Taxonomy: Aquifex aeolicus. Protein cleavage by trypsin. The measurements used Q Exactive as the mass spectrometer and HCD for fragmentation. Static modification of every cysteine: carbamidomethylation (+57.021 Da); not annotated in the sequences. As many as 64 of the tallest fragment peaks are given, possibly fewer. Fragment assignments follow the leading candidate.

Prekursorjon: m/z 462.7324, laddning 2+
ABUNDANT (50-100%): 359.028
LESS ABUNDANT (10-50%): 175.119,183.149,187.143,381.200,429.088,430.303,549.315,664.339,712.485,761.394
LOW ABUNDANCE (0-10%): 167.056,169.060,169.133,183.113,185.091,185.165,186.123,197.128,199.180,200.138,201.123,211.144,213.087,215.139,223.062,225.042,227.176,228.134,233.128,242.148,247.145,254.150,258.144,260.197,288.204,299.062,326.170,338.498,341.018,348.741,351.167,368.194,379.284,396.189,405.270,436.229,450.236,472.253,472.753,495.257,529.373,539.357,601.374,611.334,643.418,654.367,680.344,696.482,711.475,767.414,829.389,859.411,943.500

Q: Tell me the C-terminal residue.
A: Residue: arginine (R).

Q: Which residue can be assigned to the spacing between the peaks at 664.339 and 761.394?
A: The match is proline (P): gap 97.055, residue mass 97.053.

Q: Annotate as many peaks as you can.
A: y1 +R 175.119 | y3 +FN 436.229 | y4 +L 549.315 | y5 +D 664.339 | y6 +P 761.394 | y6^2 381.200 | a2 233.128 | internal-PDL 326.170

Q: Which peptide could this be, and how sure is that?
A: {"YPDLFNR": "98%"}

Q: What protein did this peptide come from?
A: Class I SAM-dependent methyltransferase (aq_622, O66873), residues 79 to 85.

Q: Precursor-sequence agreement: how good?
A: Error +0.1 ppm vs. calculated m/z 462.7323.